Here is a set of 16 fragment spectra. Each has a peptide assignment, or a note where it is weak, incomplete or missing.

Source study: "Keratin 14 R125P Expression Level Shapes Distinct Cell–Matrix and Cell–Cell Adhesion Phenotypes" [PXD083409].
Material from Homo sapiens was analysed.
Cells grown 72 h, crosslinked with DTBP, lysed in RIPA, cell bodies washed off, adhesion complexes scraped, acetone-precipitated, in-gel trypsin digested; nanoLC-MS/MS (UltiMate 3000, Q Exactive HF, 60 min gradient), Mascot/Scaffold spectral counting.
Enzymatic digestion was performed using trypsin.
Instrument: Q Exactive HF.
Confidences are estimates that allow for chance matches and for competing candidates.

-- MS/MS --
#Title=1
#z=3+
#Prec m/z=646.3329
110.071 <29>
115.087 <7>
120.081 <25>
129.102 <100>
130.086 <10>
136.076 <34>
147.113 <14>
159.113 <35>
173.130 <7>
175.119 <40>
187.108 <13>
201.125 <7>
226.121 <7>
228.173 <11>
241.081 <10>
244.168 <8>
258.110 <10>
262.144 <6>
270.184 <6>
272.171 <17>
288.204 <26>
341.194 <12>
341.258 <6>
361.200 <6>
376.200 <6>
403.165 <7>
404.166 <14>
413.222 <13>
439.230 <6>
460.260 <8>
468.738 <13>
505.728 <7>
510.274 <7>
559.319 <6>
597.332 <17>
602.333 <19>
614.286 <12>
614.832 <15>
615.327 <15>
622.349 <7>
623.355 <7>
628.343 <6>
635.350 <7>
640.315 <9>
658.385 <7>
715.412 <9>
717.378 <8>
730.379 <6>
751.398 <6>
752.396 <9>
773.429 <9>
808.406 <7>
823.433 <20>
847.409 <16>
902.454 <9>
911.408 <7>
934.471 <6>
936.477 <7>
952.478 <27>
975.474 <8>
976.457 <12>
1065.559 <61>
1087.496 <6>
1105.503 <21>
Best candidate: SRAHAVEGQVEDVVGN(+0.98)LR
Est. probability: 0.98
Matched intensity: 22%
Residues the ladder does not order: S1-A5, G15-N16
Peak identities: 110.07 = immonium H, 175.12 = y1+, 262.14 = b5++, 288.20 = y2+, 376.20 = b7++, 460.26 = y4+, 468.74 = b9++, 559.32 = y5+, 622.35 = b6+, 640.32 = b12++, 658.39 = y6+, 730.38 = b14-H2O++, 751.40 = b7+, 773.43 = y7+, 808.41 = b8+, 902.45 = y8+, 936.48 = b9+

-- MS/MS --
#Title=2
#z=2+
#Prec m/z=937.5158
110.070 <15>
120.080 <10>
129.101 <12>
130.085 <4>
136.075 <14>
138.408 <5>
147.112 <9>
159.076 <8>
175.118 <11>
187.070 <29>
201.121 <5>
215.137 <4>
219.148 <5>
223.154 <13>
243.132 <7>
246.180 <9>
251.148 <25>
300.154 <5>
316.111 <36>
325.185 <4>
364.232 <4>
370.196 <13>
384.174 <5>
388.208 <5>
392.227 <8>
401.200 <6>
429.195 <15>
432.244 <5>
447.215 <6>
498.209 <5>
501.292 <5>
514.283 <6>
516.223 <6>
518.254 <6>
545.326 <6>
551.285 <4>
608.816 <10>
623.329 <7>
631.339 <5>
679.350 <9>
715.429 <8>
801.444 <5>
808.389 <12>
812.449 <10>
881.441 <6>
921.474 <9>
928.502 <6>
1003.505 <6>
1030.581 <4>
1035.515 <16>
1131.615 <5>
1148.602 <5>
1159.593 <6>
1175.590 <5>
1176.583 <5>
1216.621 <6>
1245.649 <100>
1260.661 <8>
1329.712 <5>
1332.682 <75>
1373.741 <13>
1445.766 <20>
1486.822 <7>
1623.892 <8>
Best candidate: HLHLLETSIDGILADVK
Est. probability: 0.90
Matched intensity: 32%
Residues the ladder does not order: H1-L2, S8-D10, A14-D15
Peak identities: 110.07 = immonium H, 129.10 = y1-H2O+, 130.09 = y1-NH3+, 147.11 = y1+, 223.15 = a2+, 246.18 = y2+, 251.15 = b2+, 300.15 = internal-LAD, 364.23 = internal-LHL, 370.20 = b3-H2O+, 388.21 = b3+, 432.24 = y4+, 501.29 = b4+, 545.33 = y5+, 608.82 = b11++, 715.43 = y7+, 812.45 = y15++, 928.50 = precursor-H2O++, 1030.58 = y10+, 1131.62 = y11+, 1159.59 = b10+, 1216.62 = b11+, 1260.66 = y12+, 1329.71 = b12+, 1373.74 = y13+, 1486.82 = y14+, 1623.89 = y15+

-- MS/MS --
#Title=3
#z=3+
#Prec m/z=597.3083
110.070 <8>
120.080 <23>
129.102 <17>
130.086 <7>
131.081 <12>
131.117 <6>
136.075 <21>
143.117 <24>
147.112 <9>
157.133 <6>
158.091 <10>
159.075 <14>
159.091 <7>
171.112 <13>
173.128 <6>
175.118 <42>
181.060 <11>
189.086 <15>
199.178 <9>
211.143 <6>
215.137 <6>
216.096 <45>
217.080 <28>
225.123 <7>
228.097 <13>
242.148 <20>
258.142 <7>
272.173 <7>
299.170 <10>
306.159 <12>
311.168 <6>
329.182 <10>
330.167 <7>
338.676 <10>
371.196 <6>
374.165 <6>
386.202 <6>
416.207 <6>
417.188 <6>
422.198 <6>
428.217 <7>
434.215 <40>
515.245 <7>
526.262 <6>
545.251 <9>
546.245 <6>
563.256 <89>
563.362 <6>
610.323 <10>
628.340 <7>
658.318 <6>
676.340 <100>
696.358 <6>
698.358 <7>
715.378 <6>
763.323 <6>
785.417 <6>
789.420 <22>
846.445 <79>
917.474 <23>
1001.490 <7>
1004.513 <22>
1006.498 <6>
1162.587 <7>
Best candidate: SQLQ(+0.98)GLSASAGLLEQMR
Est. probability: 0.80
Runners-up: SQ(+0.98)LQGLSASAGLLEQMR (confidence 0.15)
Positional isomers that this scan does not fully resolve.
Peak identities under the best match: 131.08 = internal-SA-CO, 143.12 = internal-GL-CO, 158.09 = y1-NH3+, 159.08 = internal-SA, 171.11 = internal-GL, 175.12 = y1+, 216.10 = b2+, 242.15 = internal-QL, 258.14 = internal-GLS, 306.16 = y2+, 311.17 = b3-H2O+, 329.18 = b3+, 330.17 = y5-NH3++, 338.68 = y5++, 416.21 = y3-H2O+, 417.19 = y3-NH3+, 434.22 = y3+, 515.25 = b5+, 545.25 = y4-H2O+, 563.26 = y4+, 610.32 = b6-H2O+, 628.34 = b6+, 658.32 = y5-H2O+, 676.34 = y5+, 789.42 = y6+, 846.45 = y7+, 917.47 = y8+, 1001.49 = b11+, 1004.51 = y9+, 1162.59 = y11+

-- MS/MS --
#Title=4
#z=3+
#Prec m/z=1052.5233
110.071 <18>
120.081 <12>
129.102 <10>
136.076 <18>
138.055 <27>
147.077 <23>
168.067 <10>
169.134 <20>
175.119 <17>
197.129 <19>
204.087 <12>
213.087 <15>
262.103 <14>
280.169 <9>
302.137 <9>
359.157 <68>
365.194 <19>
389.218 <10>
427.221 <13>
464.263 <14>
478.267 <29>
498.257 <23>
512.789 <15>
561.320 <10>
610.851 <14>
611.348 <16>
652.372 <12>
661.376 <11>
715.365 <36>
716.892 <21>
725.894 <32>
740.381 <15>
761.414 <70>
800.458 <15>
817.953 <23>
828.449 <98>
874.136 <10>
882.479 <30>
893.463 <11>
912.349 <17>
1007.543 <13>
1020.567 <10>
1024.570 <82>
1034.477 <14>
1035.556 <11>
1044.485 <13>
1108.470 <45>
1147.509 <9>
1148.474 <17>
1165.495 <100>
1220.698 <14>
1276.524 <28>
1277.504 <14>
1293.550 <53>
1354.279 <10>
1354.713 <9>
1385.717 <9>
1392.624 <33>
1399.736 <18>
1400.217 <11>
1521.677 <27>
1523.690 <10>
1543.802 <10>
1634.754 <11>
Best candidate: no reliable match

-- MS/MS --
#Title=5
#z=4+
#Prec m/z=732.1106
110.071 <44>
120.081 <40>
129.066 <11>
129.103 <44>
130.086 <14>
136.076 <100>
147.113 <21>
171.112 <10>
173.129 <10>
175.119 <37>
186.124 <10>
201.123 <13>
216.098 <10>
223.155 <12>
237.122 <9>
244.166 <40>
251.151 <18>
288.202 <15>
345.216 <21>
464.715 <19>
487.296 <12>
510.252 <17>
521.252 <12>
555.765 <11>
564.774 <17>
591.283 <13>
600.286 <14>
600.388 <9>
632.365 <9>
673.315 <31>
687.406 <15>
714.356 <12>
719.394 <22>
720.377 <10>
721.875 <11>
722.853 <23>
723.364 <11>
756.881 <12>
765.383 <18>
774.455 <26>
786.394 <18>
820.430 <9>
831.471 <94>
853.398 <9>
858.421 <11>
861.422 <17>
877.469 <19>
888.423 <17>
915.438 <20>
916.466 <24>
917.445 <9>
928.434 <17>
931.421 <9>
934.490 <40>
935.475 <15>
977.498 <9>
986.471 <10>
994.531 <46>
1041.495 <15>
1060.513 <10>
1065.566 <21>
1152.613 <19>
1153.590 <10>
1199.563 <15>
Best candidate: HLC(+57.02)VYLEAGKVTASMDSGAGGTSTSVTPK via the M+1 peak
Est. probability: 0.99
Matched intensity: 53%
Residues the ladder does not order: H1-L2, C3-V4, G9-A13, M15-D16, S17-A19, T24-V26
Peak identities: 110.07 = immonium H, 129.07 = internal-AG, 129.10 = y1-H2O+, 130.09 = y1-NH3+, 136.08 = immonium Y, 147.11 = y1+, 173.13 = internal-VT-CO, 186.12 = internal-GK, 201.12 = internal-VT, 216.10 = internal-SGA, 223.16 = a2+, 244.17 = y2+, 251.15 = b2+, 345.22 = y3+, 510.25 = b4+, 632.37 = y6+, 673.32 = b5+, 719.39 = y7+, 721.88 = b13++, 756.88 = b14-NH3++, 765.38 = b14++, 786.39 = b6+, 820.43 = y8+, 877.47 = y9+, 888.42 = b16++, 915.44 = b7+, 916.47 = y10-H2O+, 917.45 = y10-NH3+, 934.49 = y10+, 986.47 = b8+, 1153.59 = b10-H2O+, 1199.56 = y25-NH3++

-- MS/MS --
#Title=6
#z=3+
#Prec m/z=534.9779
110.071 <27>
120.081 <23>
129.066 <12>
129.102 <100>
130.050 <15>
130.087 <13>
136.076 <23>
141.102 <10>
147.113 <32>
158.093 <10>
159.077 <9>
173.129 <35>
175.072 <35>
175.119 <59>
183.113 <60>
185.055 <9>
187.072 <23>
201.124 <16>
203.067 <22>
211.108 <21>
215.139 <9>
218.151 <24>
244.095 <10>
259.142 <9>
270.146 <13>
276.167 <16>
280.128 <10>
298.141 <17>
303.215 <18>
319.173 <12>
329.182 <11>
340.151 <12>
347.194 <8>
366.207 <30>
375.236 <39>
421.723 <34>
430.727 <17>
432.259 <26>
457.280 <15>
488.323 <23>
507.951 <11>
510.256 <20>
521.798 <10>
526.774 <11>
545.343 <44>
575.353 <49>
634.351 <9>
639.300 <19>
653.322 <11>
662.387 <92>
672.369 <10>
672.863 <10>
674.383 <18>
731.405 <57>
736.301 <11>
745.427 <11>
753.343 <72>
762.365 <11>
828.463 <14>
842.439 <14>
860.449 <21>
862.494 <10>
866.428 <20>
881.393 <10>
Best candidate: IK(+57.02)QKADSLSSLVTR
Est. probability: 0.35
Runners-up: IKQK(+57.02)ADSLSSLVTR (confidence 0.35)
Positional isomers that this scan does not fully resolve.
Peak identities under the best match: 141.10 = b2-H2O++, 158.09 = y1-NH3+, 175.12 = y1+, 259.14 = y2-NH3+, 276.17 = y2+, 375.24 = y3+, 488.32 = y4+, 575.35 = y5+, 662.39 = y6+, 745.43 = y13++, 828.46 = b7+, 862.49 = y8+

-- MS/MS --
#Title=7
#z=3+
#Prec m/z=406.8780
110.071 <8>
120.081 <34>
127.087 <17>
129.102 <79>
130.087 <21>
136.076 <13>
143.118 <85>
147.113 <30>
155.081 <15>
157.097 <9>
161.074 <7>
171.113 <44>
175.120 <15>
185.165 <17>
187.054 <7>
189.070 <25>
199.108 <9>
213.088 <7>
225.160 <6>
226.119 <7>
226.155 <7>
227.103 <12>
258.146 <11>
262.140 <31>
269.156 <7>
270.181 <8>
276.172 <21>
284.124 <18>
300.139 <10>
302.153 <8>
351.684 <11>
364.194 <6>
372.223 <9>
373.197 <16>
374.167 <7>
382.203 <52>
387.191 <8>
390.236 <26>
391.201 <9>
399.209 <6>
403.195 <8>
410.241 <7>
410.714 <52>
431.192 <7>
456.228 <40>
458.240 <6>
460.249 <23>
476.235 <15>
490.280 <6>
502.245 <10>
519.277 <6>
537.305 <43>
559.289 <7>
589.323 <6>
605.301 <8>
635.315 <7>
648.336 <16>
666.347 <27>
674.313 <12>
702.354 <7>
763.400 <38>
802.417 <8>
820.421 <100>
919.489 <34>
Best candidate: none found

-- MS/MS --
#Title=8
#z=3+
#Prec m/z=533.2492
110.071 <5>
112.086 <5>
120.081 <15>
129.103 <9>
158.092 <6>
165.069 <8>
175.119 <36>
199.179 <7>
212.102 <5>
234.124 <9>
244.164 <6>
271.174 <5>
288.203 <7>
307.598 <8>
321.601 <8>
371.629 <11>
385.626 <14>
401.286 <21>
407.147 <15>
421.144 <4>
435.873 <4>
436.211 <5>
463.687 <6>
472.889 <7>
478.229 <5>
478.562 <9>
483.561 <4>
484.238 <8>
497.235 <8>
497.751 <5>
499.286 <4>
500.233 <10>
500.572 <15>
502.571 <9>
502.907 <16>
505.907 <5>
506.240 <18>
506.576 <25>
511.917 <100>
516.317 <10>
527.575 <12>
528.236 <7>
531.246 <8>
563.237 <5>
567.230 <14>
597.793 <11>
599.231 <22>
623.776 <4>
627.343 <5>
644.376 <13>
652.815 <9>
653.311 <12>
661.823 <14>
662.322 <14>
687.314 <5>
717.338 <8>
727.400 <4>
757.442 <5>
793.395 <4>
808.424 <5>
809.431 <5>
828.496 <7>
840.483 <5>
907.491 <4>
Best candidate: M(+15.99)QQAEQALQDILR, carrying a calcium ion in place of two protons (+37.947 Da) at an undetermined site
Est. probability: 0.90
Peak identities: 112.09 = immonium R-NH3, 158.09 = y1-NH3+, 175.12 = y1+, 212.10 = b2-CH4SO+, 271.17 = y2-NH3+, 288.20 = y2+, 401.29 = y3+, 484.24 = y12+++, 499.29 = y4-NH3+, 511.92 = precursor-CH4SO+++, 516.32 = y4+, 527.58 = precursor-NH3+++, 597.79 = y10++, 627.34 = y5-NH3+, 644.38 = y5+, 652.82 = y11-H2O++, 653.31 = y11-NH3++, 661.82 = y11++, 662.32 = y11++ isotope, 717.34 = y12-NH3++, 828.50 = y7+

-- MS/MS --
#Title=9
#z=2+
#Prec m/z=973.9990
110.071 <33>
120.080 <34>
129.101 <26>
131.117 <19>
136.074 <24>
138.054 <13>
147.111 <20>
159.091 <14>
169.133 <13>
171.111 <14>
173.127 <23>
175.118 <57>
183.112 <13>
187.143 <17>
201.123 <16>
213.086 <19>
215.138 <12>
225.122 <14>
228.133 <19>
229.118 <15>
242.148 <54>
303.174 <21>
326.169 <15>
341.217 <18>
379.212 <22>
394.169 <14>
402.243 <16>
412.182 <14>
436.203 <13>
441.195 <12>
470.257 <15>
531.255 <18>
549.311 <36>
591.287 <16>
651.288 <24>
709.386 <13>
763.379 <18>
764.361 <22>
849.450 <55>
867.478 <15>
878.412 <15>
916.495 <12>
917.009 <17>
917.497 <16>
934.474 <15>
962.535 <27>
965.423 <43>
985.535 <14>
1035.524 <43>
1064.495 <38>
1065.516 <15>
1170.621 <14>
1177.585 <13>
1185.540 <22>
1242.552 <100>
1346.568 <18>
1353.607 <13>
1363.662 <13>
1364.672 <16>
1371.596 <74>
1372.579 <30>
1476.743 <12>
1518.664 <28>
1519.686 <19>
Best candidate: LQVELDNVTGLLSQSDSK via the M+1 peak
Est. probability: 0.80
Peak identities: 129.10 = y1-H2O+, 147.11 = y1+, 225.12 = b2-NH3+, 242.15 = b2+, 341.22 = b3+, 436.20 = y4+, 470.26 = b4+, 651.29 = y6+, 934.47 = y9+, 1035.52 = y10+, 1363.66 = y13+, 1364.67 = y13+ isotope, 1476.74 = y14+

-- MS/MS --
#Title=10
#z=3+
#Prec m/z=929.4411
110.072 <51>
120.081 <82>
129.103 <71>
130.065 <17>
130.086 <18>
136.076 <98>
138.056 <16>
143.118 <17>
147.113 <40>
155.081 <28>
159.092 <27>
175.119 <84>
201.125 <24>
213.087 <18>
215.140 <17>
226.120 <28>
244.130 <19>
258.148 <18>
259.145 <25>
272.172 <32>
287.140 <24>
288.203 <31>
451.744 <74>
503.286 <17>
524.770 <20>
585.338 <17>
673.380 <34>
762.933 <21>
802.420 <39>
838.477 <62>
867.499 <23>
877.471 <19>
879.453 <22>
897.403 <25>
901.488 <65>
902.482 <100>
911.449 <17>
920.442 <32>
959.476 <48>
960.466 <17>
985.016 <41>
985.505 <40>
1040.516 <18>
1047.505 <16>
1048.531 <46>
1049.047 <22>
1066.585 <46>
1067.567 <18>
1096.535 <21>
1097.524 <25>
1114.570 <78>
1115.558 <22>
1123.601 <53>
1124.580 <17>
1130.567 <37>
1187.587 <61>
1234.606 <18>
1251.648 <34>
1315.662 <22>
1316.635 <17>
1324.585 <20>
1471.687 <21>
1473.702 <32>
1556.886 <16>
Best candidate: RFQLQEVM(+31.99)MEFQGPMPAGM(+15.99)LIER
Est. probability: 0.25
Runners-up: RFQLQEVMM(+31.99)EFQGPMPAGM(+15.99)LIER (confidence 0.10)
Positional isomers that this scan does not fully resolve.
Peak identities under the best match: 120.08 = immonium F, 175.12 = y1+, 226.12 = internal-PAG, 287.14 = y2-NH3+, 451.74 = y8++, 673.38 = b5+, 802.42 = b6+, 838.48 = y8-CH4SO+, 901.49 = b7+, 902.48 = y8+, 1047.51 = b8-NH3+, 1123.60 = y11-CH4SO+, 1130.57 = y10+, 1187.59 = y11+, 1251.65 = y12-CH4SO+, 1315.66 = y12+, 1324.59 = b10+, 1471.69 = b11+

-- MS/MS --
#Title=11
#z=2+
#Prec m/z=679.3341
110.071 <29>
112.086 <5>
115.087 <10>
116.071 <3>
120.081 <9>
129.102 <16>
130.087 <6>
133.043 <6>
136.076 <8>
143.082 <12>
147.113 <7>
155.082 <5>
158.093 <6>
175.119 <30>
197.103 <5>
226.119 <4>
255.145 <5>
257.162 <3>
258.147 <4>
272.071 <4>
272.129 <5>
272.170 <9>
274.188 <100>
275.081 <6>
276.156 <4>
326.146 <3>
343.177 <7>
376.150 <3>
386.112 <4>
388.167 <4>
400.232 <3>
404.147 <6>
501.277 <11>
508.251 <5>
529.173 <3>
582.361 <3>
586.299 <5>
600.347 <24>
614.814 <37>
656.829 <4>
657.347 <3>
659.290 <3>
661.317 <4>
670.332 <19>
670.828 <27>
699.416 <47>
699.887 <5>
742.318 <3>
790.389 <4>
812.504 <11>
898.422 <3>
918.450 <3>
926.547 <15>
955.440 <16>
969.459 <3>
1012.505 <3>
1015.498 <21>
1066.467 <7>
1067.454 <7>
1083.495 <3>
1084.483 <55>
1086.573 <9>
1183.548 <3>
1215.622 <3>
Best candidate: Q(+0.98)GRPQSWQDVR
Est. probability: 0.90
Matched intensity: 51%
Residues the ladder does not order: S6-Q8
Peak identities: 112.09 = immonium R-NH3, 158.09 = y1-NH3+, 175.12 = y1+, 226.12 = internal-PQ, 257.16 = y2-NH3+, 274.19 = y2+, 326.15 = b3-NH3+, 343.18 = b3+, 508.25 = y8++, 586.30 = y9++, 614.81 = y10++, 670.33 = precursor-H2O++, 670.83 = precursor-NH3++, 742.32 = internal-PQSWQD, 790.39 = y6+, 918.45 = y7+, 969.46 = b8+, 1015.50 = y8+, 1066.47 = b9-H2O+, 1067.45 = b9-NH3+, 1084.48 = b9+, 1183.55 = b10+

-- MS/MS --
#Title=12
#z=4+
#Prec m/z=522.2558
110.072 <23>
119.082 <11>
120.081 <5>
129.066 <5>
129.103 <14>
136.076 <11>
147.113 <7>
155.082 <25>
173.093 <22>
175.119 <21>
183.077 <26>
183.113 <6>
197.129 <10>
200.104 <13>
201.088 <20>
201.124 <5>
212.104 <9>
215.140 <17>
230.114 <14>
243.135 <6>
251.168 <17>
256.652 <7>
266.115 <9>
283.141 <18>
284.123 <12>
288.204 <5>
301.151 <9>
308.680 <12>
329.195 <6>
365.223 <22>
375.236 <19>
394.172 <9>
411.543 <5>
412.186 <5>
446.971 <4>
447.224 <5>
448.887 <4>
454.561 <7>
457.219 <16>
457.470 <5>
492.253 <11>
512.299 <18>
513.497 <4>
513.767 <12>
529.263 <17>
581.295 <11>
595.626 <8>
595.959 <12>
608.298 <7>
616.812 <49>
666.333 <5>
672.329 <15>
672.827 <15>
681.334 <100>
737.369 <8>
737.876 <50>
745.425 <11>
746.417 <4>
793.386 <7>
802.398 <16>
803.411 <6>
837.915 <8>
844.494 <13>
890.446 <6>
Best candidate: EAT(-18.01)QAEIEADRSYQHSLR
Est. probability: 0.85
Matched intensity: 70%
Residues the ladder does not order: E1-A2, D10-R11, Y13-Q14
Peak identities: 110.07 = immonium H, 136.08 = immonium Y, 155.08 = internal-AT(-18.01), 173.09 = a2+, 175.12 = y1+, 183.08 = b2-H2O+, 183.11 = internal-SL-H2O, 200.10 = internal-QA, 201.09 = b2+, 201.12 = internal-SL, 212.10 = internal-T(-18.01)Q, 215.14 = internal-EI-CO, 243.14 = internal-EI, 256.65 = y4++, 266.12 = b3-H2O+, 283.14 = internal-AT(-18.01)Q, 284.12 = b3+, 288.20 = y2+, 375.24 = y3+, 394.17 = b4-H2O+, 411.54 = y10+++, 412.19 = b4+, 454.56 = y11+++, 492.25 = y12+++, 512.30 = y4+, 581.30 = y9++, 608.30 = y10-NH3++, 616.81 = y10++, 672.33 = y11-H2O++, 672.83 = y11-NH3++, 681.33 = y11++, 737.88 = y12++, 793.39 = y13-H2O++, 802.40 = y13++, 803.41 = y6+, 837.92 = y14++, 890.45 = y7+

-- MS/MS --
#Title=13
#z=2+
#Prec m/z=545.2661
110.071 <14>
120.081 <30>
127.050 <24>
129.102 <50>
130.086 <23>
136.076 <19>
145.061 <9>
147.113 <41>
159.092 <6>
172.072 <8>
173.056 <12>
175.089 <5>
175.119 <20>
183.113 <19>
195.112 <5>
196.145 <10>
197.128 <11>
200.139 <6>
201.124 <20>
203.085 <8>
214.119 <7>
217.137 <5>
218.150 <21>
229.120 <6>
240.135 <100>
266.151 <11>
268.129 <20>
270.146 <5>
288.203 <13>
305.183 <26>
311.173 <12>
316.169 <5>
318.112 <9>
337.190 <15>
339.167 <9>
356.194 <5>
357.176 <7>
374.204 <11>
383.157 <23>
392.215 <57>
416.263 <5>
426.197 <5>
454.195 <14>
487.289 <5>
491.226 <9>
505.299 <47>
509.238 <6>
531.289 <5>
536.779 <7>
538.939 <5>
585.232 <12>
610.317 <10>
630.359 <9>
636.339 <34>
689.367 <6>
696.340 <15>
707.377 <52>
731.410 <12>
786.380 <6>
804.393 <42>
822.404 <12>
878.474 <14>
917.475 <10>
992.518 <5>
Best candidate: GDID(-18.01)AMISSAK
Est. probability: 0.90
Matched intensity: 55%
Residues the ladder does not order: G1-D2
Peak identities: 129.10 = y1-H2O+, 130.09 = y1-NH3+, 145.06 = a2+, 147.11 = y1+, 173.06 = b2+, 175.09 = internal-AM-CO, 200.14 = y2-H2O+, 201.12 = y2-NH3+, 203.09 = internal-AM, 218.15 = y2+, 229.12 = internal-DI, 268.13 = b3-H2O+, 305.18 = y3+, 316.17 = internal-AMI, 374.20 = y4-H2O+, 383.16 = b4+, 392.22 = y4+, 426.20 = a5+, 454.20 = b5+, 487.29 = y5-H2O+, 505.30 = y5+, 585.23 = b6+, 636.34 = y6+, 689.37 = y7-H2O+, 707.38 = y7+, 786.38 = y8-H2O+, 804.39 = y8+, 917.48 = y9+

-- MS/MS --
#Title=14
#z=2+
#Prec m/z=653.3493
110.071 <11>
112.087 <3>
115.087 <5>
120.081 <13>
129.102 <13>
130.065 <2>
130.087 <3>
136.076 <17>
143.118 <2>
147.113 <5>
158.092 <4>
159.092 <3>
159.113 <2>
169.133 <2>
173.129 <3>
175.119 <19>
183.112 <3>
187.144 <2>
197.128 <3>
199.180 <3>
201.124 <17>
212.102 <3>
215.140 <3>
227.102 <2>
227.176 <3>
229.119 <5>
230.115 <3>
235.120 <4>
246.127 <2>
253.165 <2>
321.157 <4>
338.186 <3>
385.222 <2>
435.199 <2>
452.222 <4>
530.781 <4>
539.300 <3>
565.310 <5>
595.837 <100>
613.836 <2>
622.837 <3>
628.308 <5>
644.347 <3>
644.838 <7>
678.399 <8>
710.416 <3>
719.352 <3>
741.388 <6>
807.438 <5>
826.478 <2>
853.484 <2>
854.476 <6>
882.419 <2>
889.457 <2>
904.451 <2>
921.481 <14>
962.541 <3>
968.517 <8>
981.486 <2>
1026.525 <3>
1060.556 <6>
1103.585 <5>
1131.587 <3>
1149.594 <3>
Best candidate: DLRNQ(+0.98)LLNYR
Est. probability: 0.95
Matched intensity: 70%
Residues the ladder does not order: none
Peak identities: 112.09 = immonium R-NH3, 136.08 = immonium Y, 158.09 = y1-NH3+, 175.12 = y1+, 199.18 = internal-LL-CO, 201.12 = a2+, 227.18 = internal-LL, 229.12 = b2+, 321.16 = y2-NH3+, 338.19 = y2+, 385.22 = b3+, 435.20 = y3-NH3+, 452.22 = y3+, 530.78 = y8-NH3++, 539.30 = y8++, 565.31 = y4+, 595.84 = y9++, 628.31 = b5+, 644.35 = precursor-H2O++, 644.84 = precursor-NH3++, 678.40 = y5+, 741.39 = b6+, 807.44 = y6+, 826.48 = a7+, 854.48 = b7+, 904.45 = y7-NH3+, 921.48 = y7+, 968.52 = b8+, 1060.56 = y8-NH3+, 1103.59 = a9+, 1131.59 = b9+

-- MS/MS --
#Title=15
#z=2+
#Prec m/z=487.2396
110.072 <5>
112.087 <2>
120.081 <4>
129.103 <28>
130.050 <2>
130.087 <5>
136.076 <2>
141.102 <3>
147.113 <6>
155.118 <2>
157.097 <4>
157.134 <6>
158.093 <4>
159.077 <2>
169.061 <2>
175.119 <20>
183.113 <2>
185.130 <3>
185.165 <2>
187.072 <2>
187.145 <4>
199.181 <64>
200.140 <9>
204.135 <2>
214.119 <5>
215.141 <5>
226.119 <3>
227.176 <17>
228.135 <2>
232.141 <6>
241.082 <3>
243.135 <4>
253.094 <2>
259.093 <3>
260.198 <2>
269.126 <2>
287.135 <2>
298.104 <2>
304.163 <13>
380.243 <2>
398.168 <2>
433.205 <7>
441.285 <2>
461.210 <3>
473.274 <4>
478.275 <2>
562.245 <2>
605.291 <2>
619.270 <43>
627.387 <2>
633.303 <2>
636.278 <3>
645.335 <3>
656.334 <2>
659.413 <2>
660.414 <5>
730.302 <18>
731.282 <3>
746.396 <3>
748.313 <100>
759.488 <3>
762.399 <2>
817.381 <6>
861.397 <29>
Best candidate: GVGDAINN(+0.98)GR
Est. probability: 0.55
Runners-up: GVGDAIN(+0.98)NGR (confidence 0.10)
Positional isomers that this scan does not fully resolve.
Peak identities under the best match: 112.09 = immonium R-NH3, 129.10 = a2+, 157.10 = b2+, 158.09 = y1-NH3+, 175.12 = y1+, 214.12 = b3+, 232.14 = y2+, 461.21 = y4+, 645.34 = y6+, 817.38 = y8+

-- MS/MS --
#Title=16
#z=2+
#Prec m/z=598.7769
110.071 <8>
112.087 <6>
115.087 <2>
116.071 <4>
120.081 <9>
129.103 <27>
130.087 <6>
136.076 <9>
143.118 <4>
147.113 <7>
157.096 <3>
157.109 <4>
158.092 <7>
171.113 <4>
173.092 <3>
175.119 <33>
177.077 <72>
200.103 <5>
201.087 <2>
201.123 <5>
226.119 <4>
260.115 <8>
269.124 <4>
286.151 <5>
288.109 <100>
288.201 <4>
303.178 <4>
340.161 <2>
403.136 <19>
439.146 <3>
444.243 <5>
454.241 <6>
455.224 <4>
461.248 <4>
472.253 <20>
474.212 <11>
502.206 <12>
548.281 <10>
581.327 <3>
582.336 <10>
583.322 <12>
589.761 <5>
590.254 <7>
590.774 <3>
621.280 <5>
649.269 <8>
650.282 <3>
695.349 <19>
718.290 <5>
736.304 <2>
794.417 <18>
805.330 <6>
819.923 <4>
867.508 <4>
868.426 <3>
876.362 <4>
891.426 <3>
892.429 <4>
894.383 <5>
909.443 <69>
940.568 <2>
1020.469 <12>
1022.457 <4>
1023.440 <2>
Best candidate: unknown